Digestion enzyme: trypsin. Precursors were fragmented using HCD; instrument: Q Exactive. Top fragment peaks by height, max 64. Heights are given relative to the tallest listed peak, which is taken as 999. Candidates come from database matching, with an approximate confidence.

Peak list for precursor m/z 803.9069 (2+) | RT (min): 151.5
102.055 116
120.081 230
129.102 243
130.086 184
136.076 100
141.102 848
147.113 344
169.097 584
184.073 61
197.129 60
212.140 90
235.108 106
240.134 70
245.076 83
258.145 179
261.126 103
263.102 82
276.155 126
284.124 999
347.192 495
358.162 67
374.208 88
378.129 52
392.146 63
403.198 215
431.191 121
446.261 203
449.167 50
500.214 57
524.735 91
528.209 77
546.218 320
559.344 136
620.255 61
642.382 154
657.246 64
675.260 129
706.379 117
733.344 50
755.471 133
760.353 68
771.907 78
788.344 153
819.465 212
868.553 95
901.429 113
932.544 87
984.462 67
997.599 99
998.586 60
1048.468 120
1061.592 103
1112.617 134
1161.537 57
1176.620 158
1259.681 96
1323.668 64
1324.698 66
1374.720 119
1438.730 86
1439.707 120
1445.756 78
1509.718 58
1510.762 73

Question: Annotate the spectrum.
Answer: y1 at 147.113, y2 at 276.155, y3 at 347.192, y4 at 446.261, y5 at 559.344, y6 at 706.379, y7 at 819.465, y8 at 932.544, y9 at 1061.592, y10 at 1176.620, b2 at 169.097, b3 at 284.124, b4 at 431.191, b5 at 546.218, b6 at 675.260, b7 at 788.344, b8 at 901.429, b9 at 1048.468, y1-H2O at 129.102, y1-NH3 at 130.086, y2-H2O at 258.145, y6-CH4SO at 642.382, y8-CH4SO at 868.553, y10-CH4SO at 1112.617, y11-CH4SO at 1259.681, y12-CH4SO at 1374.720, y13-CH4SO at 1445.756, b5-H2O at 528.209, b6-H2O at 657.246, b9-CH4SO at 984.462, a2 at 141.102, a4 at 403.198, a7 at 760.353, parent-CH4SO++ at 771.907, int DF-CO at 235.108, int DE at 245.076, int LM[Oxidation] at 261.126, int DF at 263.102, int DEL at 358.162, int LLM[Oxidation] at 374.208, int DFD at 378.129, int FDE at 392.146, int ADFD at 449.167, immonium E at 102.055, immonium F at 120.081

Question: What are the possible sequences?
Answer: PADFDELLM[Oxidation]LVAEK, probability 0.99